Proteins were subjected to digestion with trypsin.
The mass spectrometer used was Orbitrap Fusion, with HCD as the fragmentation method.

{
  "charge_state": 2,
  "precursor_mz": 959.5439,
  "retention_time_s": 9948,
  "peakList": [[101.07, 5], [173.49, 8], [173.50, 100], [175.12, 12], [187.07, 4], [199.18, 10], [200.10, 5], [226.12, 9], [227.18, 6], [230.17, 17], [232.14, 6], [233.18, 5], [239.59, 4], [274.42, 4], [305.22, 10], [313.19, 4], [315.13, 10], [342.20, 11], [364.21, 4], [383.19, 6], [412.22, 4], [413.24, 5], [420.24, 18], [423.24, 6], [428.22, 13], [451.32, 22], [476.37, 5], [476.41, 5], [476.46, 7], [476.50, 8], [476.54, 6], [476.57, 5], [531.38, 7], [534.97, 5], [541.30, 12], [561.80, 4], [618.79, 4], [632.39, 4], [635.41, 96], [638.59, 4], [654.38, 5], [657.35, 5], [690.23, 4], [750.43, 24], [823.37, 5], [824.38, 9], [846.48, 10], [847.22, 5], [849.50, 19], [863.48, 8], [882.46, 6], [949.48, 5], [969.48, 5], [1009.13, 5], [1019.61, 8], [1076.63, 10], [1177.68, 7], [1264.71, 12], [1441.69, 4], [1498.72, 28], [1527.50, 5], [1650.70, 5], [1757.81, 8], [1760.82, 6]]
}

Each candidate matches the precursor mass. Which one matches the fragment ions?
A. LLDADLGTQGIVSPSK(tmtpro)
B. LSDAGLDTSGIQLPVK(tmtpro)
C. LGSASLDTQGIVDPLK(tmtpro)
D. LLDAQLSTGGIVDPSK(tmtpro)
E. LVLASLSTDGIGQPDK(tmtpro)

The answer is LLDAQLSTGGIVDPSK(tmtpro), option D. Series b and y, matched ions: 5 for A, 1 for B, 1 for C, 13 for D and 1 for E.

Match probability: 99%
Fragment annotation:
451.32,y(1) +K(tmtpro)
635.41,y(3) +PS
750.43,y(4) +D
849.50,y(5) +V
1019.61,y(7) +GI
1076.63,y(8) +G
1177.68,y(9) +T
1264.71,y(10) +S
227.18,b(2) +LL
342.20,b(3) +D
413.24,b(4) +A
541.30,b(5) +Q
654.38,b(6) +L
882.46,b(9)-NH3
199.18,a(2)
313.19,int(AQL)
315.13,int(DAQ)
428.22,int(LDAQ)
101.07,imm. Q
305.22,cleaved tag